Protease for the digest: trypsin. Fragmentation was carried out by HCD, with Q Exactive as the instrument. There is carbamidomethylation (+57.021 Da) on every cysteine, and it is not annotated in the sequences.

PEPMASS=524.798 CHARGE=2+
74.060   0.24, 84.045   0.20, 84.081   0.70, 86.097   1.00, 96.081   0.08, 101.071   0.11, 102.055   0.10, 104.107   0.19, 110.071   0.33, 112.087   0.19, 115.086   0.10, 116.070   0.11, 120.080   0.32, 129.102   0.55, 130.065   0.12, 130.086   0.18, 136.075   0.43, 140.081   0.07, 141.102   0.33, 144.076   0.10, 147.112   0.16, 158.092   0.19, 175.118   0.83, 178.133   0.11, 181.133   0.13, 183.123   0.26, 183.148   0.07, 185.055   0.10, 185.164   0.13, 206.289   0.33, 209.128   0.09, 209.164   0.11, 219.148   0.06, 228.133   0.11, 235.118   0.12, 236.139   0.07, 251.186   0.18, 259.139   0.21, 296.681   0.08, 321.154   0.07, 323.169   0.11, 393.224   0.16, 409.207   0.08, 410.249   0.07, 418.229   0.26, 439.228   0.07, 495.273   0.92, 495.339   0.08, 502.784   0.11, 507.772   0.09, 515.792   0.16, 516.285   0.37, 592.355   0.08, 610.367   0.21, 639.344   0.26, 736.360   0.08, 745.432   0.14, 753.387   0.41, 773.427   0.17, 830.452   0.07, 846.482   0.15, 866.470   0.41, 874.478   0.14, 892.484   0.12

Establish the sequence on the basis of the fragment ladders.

For the precursor at m/z 524.798 in charge state 2+, the neutral mass is 1047.581 Da.

The y ladder begins at 19.018 (water plus a proton) and is read from the C-terminus:
y1 175.118: +156.100 = R
y3 439.228: +264.110 = perhaps T + Y (order unknown)
y5 639.344: +200.116 = perhaps L/I + S, or T + V (order unknown)
y6 753.387: +114.043 = N
y7 866.470: +113.083 = L/I
Last y -> MH+ (whole peptide): 182.12 = R with the terminal +26.02

b-ion series, N-terminus onward, starting at 1.007 (a proton):
b1 183.123: +182.116 = R with the terminal +26.02
b3 410.249: +227.126 = perhaps A + R, or L/I + N, or Q + V (order unknown)
b5 610.367: +200.118 = perhaps L/I + S, or T + V (order unknown)
b6 773.427: +163.060 = Y
b7 874.478: +101.051 = T
What is left from the last b ion to MH+ less water: 156.10 = R

Together the steps give [Delta:H(2)C(2)]-RLN[200.118]YTR, with each open stretch written as its mass. Mass does not tell L from I, so L stands for either.

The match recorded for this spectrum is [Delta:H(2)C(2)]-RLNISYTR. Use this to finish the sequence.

200.118: IS, 200.116 by calculation
The whole peptide comes to 1047.583 Da, against 1047.581 measured.

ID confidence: highly likely
Fragment matches: 175.118 y1 | 439.228 y3 | 639.344 y5 | 753.387 y6 | 866.470 y7 | 183.123 b1 | 410.249 b3 | 610.367 b5 | 773.427 b6 | 874.478 b7 | 158.092 y1-NH3 | 259.139 y2-NH3 | 736.360 y6-NH3 | 393.224 b3-NH3 | 592.355 b5-H2O | 296.681 b5-H2O++ | 745.432 a6 | 846.482 a7 | 515.792 parent-H2O++ | 516.285 parent-NH3++ | 228.133 int(LN) | 74.060 imm(T) | 86.097 imm(L/I) | 112.087 imm(R-NH3) | 136.075 imm(Y)